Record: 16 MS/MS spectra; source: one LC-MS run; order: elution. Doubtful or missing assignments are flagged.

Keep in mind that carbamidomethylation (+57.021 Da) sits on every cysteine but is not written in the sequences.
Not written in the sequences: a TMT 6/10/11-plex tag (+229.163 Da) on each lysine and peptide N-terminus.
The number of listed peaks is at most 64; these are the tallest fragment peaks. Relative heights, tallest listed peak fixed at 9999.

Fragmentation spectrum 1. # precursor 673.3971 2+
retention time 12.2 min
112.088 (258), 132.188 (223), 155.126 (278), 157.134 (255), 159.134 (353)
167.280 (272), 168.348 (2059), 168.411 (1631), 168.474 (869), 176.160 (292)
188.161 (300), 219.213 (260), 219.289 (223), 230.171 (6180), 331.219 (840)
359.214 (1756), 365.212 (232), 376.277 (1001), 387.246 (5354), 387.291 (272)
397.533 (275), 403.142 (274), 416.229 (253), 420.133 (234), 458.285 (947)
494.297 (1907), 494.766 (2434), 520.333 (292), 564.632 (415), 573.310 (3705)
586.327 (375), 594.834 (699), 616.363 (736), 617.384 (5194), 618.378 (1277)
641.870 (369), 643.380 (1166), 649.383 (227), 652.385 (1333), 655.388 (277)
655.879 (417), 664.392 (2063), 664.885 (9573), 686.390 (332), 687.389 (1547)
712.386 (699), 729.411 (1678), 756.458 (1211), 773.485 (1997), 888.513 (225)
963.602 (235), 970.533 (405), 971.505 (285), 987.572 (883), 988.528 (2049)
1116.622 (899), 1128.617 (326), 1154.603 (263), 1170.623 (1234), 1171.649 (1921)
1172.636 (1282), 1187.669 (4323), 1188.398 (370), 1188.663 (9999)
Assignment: EVDRPGSK
How sure: 0.99
Share of listed intensity explained: 50%; Protein match: Large ribosomal subunit protein uL3 (RPL3, P39023); Position in protein: 59-66
Fragment annotation:
y1 +K 376.28
y3 +GS 520.33
y4 +P 617.38
y5 +R 773.49
y5^2 387.25
y6 +D 888.51
y7^2 +V 494.30
b1 +E 359.21
b2 +V 458.29
b3 +D 573.31
b4 +R 729.41
b4^2 365.21
y5-NH3 756.46
b4-NH3 712.39
a1 331.22
precursor-H2O^2 664.39
precursor-NH3^2 664.89
R-NH3 immonium 112.09
cleaved tag 230.17

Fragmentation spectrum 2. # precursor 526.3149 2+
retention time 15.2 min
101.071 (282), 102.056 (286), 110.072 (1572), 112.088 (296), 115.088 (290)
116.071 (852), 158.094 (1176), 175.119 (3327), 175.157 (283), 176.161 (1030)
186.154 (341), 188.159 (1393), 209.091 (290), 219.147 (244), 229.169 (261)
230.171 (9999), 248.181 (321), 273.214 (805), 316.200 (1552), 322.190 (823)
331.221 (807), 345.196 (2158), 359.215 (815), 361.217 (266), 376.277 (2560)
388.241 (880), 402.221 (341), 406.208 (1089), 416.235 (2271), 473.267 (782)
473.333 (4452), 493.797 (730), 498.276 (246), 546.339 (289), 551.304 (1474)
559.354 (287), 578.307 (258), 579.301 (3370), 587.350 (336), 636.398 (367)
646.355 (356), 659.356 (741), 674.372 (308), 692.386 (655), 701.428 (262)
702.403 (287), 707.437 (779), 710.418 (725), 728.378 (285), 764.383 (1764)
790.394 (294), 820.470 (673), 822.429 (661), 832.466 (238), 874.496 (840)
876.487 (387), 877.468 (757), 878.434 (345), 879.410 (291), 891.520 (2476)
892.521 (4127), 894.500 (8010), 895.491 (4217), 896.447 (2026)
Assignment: no reliable match

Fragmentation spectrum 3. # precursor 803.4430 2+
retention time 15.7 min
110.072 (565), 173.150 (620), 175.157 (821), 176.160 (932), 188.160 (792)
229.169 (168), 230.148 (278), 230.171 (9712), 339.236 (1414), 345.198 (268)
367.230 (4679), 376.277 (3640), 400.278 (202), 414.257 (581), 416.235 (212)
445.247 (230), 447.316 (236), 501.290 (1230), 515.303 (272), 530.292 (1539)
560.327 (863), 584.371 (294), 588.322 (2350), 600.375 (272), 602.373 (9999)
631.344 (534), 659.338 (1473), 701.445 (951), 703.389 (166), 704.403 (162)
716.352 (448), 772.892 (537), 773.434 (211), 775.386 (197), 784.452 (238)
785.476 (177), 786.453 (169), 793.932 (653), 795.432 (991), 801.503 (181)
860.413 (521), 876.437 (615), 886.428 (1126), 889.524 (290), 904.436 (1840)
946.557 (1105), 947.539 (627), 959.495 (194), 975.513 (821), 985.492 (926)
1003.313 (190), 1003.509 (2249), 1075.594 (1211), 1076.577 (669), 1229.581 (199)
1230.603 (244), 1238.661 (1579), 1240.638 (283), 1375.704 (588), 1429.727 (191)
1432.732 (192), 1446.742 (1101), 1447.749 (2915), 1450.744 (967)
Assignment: unknown

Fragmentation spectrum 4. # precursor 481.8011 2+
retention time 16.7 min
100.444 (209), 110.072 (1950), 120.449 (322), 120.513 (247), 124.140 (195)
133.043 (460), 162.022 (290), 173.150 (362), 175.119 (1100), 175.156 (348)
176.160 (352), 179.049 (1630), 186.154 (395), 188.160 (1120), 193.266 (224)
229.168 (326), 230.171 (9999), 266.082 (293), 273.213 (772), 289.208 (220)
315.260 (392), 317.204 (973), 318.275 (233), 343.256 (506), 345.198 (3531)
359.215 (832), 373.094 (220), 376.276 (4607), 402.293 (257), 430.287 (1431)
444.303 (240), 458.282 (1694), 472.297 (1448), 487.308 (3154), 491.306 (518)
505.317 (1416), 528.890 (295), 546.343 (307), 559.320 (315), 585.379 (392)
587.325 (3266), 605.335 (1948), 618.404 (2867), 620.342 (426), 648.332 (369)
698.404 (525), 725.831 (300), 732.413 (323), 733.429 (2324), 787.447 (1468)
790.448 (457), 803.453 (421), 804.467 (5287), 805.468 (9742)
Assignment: no confident match

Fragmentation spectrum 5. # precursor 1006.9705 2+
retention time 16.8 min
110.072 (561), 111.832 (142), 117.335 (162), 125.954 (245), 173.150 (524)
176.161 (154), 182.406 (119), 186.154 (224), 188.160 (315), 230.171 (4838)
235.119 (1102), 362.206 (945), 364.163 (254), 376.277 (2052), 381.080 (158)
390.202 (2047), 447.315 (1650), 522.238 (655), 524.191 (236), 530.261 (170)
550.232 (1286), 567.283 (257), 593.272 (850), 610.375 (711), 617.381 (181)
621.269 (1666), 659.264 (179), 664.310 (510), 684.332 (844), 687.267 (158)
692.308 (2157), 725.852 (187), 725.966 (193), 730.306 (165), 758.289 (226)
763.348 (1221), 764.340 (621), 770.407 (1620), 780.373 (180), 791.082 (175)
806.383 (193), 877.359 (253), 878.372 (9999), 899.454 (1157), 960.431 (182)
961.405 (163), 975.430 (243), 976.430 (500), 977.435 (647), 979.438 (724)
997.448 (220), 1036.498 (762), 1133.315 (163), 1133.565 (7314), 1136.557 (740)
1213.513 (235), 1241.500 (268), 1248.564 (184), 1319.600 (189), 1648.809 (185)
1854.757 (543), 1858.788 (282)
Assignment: unidentified
Seems to contain ions of: CCAAADPHECYAK [z=2] - y1 376.28, y2 447.32, b2 550.23, y3 610.38, b3 621.27, b4 692.31, b5 763.35, y4 770.41, b6 878.37, y5 899.45, y7 1133.57

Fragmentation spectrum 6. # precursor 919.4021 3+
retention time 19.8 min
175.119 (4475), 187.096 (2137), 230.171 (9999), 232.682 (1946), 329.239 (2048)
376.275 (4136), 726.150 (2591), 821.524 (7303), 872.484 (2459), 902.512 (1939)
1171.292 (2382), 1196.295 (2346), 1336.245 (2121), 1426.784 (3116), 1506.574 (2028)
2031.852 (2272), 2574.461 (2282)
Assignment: not identified

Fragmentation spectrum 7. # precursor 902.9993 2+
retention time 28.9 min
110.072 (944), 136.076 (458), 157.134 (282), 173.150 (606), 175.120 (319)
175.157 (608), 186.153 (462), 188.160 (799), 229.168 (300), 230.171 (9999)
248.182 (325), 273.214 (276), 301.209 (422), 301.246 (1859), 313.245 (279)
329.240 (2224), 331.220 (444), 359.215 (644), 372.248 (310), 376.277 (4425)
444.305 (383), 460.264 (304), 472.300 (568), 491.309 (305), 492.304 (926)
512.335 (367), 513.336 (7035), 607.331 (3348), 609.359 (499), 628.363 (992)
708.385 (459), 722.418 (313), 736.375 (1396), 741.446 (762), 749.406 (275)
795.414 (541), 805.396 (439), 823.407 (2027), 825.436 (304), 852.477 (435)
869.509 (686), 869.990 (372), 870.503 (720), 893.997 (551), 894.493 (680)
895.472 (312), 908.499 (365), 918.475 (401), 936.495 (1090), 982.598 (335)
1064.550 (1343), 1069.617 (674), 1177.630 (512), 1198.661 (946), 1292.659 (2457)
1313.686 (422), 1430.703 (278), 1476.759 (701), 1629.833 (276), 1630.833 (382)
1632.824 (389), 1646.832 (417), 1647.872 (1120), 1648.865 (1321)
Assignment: VYDESIQLDHK
How sure: 0.99
Share of listed intensity explained: 76%; Protein match: Prolow-density lipoprotein receptor-related protein 1 (LRP1, Q07954); Position in protein: 1835-1845
Fragment annotation:
y1 +K 376.28
y2 +H 513.34
y3 +D 628.36
y4 +L 741.45
y5 +Q 869.51
y6 +I 982.60
y7 +S 1069.62
y8 +E 1198.66
y9 +D 1313.69
y10 +Y 1476.76
b1 +V 329.24
b2 +Y 492.30
b3 +D 607.33
b4 +E 736.38
b5 +S 823.41
b6 +I 936.50
b7 +Q 1064.55
b8 +L 1177.63
b9 +D 1292.66
y5-NH3 852.48
b5-H2O 805.40
b6-H2O 918.48
a1 301.25
a5 795.41
a6 908.50
precursor-H2O^2 894.00
precursor-NH3^2 894.49
H immonium 110.07
Y immonium 136.08
cleaved tag 230.17

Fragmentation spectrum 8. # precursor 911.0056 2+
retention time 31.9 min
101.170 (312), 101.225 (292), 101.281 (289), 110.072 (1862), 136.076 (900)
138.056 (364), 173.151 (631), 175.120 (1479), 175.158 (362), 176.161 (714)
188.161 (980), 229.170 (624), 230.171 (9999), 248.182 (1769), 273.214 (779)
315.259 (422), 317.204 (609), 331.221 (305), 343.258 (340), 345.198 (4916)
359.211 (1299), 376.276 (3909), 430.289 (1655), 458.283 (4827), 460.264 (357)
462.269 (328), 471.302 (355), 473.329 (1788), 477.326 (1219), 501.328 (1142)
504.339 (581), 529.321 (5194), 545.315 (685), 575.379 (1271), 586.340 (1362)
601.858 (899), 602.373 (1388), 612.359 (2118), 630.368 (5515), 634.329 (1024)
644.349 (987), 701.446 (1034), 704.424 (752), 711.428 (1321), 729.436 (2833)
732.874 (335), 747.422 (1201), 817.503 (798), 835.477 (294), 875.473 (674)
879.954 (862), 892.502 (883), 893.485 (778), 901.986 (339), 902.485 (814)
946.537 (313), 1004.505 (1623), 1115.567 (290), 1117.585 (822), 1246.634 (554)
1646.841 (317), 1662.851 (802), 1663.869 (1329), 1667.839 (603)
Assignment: ETSSLQELEAQK
How sure: 0.99
Share of listed intensity explained: 31%; Protein match: Epidermal growth factor receptor substrate 15-like 1 (EPS15L1, Q9UBC2); Position in protein: 431-442
Fragment annotation:
y1 +K 376.28
y2 +Q 504.34
y3 +A 575.38
y4 +E 704.42
y5 +L 817.50
y6 +E 946.54
b1 +E 359.21
b2 +T 460.26
b4 +SS 634.33
b5 +L 747.42
b6 +Q 875.47
b7 +E 1004.51
b8 +L 1117.59
b9 +E 1246.63
a1 331.22
precursor-H2O^2 901.99
precursor-NH3^2 902.49
cleaved tag 230.17

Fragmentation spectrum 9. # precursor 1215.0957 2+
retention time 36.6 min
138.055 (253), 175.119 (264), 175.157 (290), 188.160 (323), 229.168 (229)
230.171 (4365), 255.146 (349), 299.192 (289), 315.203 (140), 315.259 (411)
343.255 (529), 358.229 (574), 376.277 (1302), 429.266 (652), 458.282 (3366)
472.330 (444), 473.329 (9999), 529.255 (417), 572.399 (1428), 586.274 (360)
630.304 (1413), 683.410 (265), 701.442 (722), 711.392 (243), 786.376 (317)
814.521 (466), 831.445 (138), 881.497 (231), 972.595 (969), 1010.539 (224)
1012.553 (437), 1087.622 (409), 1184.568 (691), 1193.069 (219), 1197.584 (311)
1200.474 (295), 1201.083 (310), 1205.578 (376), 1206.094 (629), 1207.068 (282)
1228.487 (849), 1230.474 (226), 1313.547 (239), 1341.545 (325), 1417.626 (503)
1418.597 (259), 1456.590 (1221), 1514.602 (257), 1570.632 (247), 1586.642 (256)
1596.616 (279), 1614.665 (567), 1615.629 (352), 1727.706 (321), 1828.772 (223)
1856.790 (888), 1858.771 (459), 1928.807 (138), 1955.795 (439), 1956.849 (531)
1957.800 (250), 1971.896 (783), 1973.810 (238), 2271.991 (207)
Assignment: LDPQTLDTEQQWDTPCPR
How sure: 0.90
Share of listed intensity explained: 29%; Protein match: Olfactomedin-like protein 3 (OLFML3, Q9NRN5); Position in protein: 301-318
Fragment annotation:
y1 +R 175.12
y4 +PCP 529.26
y5 +T 630.30
y11 1417.63
y16 1971.90
b1 +L 343.26
b2 +D 458.28
b7 1012.55
y2-NH3 255.15
a1 315.26
cleaved tag 230.17

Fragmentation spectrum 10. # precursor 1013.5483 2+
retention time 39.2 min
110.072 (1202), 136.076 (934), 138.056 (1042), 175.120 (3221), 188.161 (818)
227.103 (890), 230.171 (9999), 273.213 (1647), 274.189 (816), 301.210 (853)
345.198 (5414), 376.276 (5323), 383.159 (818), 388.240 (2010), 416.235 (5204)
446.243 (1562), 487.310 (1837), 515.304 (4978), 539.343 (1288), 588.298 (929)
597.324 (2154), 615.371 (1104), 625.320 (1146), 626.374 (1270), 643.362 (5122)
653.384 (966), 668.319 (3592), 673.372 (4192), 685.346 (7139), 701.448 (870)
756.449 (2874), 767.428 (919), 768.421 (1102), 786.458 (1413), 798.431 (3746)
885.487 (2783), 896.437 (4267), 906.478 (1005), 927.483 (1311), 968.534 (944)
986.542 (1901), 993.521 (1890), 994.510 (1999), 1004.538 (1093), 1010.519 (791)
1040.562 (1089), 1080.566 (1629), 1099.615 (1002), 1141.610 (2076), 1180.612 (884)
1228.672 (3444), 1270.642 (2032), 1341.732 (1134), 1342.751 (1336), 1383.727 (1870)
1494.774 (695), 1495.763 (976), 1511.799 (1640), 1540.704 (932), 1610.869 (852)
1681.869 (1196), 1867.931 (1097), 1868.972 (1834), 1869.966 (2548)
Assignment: DAVQLETLELPPGCVR
How sure: 0.99
Share of listed intensity explained: 62%; Protein match: Peptidyl-prolyl cis-trans isomerase FKBP10 (FKBP10, Q96AY3); Position in protein: 266-281
Fragment annotation:
y1 +R 175.12
y2 +V 274.19
y5 +PGC 588.30
y6 +P 685.35
y7 +L 798.43
y8 +E 927.48
y9 +L 1040.56
y10 +T 1141.61
y11 +E 1270.64
y12 +L 1383.73
y13 +Q 1511.80
y14 +V 1610.87
y15 +A 1681.87
b1 +D 345.20
b2 +A 416.24
b3 +V 515.30
b4 +Q 643.36
b5 +L 756.45
b6 +E 885.49
b7 +T 986.54
b8 +L 1099.62
b9 +E 1228.67
b10 +L 1341.73
y6-NH3 668.32
y13-NH3 1494.77
b7-H2O 968.53
a2 388.24
a3 487.31
a4 615.37
precursor-H2O^2 1004.54
cleaved tag 230.17

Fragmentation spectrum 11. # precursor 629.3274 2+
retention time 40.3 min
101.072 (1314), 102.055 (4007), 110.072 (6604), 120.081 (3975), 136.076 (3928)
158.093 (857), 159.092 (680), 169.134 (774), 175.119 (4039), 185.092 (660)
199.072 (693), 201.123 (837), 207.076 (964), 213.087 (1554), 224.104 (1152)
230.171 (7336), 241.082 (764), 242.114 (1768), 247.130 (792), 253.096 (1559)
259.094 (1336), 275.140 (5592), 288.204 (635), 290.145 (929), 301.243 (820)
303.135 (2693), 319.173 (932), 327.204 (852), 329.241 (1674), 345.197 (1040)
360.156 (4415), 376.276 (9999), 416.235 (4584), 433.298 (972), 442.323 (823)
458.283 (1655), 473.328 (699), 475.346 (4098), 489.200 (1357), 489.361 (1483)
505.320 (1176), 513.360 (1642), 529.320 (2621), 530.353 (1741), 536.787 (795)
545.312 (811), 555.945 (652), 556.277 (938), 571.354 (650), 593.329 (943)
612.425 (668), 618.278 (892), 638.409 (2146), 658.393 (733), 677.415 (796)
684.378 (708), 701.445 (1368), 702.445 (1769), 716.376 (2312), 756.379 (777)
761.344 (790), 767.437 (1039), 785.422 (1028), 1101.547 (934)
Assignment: DAASGSFFAR
How sure: 0.90
Share of listed intensity explained: 18%; Protein match: GAS2-like protein 3 (GAS2L3, Q86XJ1); Position in protein: 113-122
Fragment annotation:
y1 +R 175.12
b1 +D 345.20
b2 +A 416.24
y1-NH3 158.09
F immonium 120.08
cleaved tag 230.17

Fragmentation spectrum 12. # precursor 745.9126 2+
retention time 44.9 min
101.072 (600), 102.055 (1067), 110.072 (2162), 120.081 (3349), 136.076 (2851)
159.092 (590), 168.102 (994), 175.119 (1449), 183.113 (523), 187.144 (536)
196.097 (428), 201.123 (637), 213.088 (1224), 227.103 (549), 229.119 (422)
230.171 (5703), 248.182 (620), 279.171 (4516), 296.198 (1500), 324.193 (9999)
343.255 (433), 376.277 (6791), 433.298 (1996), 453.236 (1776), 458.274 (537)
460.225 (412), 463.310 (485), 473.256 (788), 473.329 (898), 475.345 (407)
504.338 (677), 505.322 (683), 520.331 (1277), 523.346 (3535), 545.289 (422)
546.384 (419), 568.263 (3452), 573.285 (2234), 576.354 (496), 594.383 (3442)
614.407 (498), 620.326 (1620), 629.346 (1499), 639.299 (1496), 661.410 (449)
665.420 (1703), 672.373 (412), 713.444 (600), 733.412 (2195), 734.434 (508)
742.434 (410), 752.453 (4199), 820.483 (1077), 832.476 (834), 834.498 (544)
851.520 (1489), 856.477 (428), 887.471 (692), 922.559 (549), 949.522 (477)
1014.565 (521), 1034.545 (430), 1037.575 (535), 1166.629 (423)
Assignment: unidentified

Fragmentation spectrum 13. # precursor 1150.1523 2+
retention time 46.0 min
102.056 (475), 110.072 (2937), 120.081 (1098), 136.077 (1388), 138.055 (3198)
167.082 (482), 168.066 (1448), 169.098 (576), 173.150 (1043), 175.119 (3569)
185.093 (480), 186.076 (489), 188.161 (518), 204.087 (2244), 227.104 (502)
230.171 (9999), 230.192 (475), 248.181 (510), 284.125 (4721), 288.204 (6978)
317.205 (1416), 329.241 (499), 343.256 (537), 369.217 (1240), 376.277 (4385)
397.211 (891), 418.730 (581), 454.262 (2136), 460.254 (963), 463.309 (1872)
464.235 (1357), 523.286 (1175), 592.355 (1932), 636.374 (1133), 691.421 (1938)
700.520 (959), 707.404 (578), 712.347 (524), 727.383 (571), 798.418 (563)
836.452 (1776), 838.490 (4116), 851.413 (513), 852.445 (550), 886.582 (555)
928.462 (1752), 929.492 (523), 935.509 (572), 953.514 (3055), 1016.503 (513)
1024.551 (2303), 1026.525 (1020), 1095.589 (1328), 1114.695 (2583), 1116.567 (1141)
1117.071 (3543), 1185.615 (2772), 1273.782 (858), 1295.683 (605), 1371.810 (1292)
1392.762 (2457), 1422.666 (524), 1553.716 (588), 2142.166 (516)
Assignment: LKGEIDASVPELEGDLR
How sure: 0.99
Share of listed intensity explained: 28%; Protein match: Neuroblast differentiation-associated protein AHNAK (AHNAK, Q09666); Position in protein: 1795-1811
Fragment annotation:
y1 +R 175.12
y2 +L 288.20
y4 +GD 460.25
y11 1185.62
b1 +L 343.26
b2 +K 700.52
b4 +GE 886.58
b6 +ID 1114.70
E immonium 102.06
cleaved tag 230.17

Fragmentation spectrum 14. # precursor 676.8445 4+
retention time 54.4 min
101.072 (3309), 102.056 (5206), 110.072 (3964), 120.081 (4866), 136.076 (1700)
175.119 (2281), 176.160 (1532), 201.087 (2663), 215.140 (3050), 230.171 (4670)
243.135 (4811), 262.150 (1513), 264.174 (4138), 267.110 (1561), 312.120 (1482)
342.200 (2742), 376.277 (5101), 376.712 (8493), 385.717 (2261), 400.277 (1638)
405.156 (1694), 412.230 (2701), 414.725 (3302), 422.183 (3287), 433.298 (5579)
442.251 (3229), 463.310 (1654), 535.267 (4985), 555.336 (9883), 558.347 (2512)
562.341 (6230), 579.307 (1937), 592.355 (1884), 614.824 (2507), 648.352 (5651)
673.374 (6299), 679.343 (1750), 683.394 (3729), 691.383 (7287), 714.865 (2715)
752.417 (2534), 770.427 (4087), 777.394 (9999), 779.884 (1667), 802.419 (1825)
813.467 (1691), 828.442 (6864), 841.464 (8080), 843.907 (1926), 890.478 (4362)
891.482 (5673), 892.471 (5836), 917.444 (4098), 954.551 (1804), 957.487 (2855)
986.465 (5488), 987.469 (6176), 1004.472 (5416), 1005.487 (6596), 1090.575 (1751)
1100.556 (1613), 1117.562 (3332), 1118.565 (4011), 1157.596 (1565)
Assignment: M[Oxidation]ELQSALEEAEASLEHEEGK
How sure: 0.99
Share of listed intensity explained: 42%; Protein match: Myosin-7 (MYH7, P12883); Position in protein: 1538-1557
Fragment annotation:
y1 +K 376.28
y2 +G 433.30
y3 +E 562.34
y4 +E 691.38
y5 +H 828.44
y5^2 414.73
y6 +E 957.49
y8 +SL 1157.60
y8^2 579.31
y9^2 +A 614.82
y10^2 +E 679.34
y11^2 +A 714.87
y13^2 +EE 843.91
y4-H2O 673.37
b2-CH4SO 442.25
b3-CH4SO 555.34
b4-CH4SO 683.39
b5-CH4SO 770.43
b6-CH4SO 841.46
b7-CH4SO 954.55
Q immonium 101.07
E immonium 102.06
H immonium 110.07
cleaved tag 230.17

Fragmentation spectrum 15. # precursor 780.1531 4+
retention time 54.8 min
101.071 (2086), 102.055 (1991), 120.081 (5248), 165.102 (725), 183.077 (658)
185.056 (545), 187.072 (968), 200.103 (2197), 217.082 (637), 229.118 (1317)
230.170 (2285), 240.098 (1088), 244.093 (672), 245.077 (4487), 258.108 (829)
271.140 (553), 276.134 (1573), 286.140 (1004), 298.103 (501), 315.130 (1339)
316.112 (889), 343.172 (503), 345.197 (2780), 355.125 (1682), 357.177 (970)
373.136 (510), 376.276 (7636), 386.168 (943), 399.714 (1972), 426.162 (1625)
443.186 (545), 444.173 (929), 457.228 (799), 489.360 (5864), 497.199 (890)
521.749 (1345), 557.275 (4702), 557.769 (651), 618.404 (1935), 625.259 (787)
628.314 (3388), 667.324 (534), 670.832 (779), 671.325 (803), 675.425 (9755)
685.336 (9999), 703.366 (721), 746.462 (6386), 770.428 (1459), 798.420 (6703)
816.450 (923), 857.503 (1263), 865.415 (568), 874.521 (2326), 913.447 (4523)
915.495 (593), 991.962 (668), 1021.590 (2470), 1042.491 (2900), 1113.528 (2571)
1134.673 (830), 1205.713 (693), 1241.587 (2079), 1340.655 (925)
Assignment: not identified

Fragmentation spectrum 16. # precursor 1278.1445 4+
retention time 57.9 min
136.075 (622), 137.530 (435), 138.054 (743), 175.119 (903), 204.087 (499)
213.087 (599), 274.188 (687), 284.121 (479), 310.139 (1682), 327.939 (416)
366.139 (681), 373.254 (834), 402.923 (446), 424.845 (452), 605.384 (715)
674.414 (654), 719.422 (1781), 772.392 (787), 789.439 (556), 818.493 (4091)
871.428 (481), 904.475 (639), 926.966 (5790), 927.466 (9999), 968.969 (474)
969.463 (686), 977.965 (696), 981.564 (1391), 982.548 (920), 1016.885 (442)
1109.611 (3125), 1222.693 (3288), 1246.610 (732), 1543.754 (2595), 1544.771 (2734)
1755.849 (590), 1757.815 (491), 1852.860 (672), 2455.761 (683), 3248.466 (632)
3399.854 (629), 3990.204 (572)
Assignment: unassigned

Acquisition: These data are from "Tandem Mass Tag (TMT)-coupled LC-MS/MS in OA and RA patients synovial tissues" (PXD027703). Taxon: Homo sapiens. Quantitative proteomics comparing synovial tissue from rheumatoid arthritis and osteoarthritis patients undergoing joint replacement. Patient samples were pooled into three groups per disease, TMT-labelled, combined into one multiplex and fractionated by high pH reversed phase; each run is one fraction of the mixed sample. Experimental condition: run type: fraction series; material: synovial tissue; mixed groups: rheumatoid arthritis pools and osteoarthritis pools; extract: high pH reversed-phase peptide fraction. Digestion was done with trypsin. Note that the data were acquired on Q Exactive with HCD fragmentation.